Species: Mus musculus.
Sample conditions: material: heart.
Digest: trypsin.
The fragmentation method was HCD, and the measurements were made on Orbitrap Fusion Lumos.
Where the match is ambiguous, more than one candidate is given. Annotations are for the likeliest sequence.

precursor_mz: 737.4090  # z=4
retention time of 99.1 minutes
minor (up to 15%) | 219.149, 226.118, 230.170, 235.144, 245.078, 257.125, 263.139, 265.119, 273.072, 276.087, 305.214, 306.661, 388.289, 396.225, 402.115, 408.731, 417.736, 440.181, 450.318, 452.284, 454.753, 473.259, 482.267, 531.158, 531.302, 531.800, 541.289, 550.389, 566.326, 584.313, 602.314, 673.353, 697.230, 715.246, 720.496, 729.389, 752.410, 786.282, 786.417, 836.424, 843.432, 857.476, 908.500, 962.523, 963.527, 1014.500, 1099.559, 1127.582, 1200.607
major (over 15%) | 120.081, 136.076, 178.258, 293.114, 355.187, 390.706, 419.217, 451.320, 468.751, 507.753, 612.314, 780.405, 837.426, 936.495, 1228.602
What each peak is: {"451.320": "y1", "602.314": "y2", "673.353": "y3", "857.476": "y5", "566.326": "b2", "729.389": "b3", "786.417": "b4", "843.432": "b5", "1014.500": "b7", "1127.582": "b8", "257.125": "int(GAQ)", "396.225": "int(AQVP)", "120.081": "imm. F", "136.076": "imm. Y", "305.214": "cleaved tag"}
Ranked matches:
#1 (tmtpro)-NFYGGNGIVGAQVPLGAGIALAC(triox)K(tmtpro), low